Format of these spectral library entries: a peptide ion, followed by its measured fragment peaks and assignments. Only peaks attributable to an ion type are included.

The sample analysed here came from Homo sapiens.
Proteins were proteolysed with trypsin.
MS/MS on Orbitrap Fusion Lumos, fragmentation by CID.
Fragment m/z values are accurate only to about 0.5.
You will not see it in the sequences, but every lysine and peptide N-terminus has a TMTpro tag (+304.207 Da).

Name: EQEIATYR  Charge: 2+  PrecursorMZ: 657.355
(434.1,230) b1,(439.1,67) y3,(562.1,105) b2,(623.2,501) y5,(624.3,174) y5 M+1,(648.3,1000) p-H2O++,(691.3,347) b3,(776.3,74) a4
(804.4,303) b4,(863.3,67) y7-NH3,(875.3,213) b5,(880.3,365) y7,(881.3,150) y7 M+1,(976.4,111) b6
Conf.: 0.99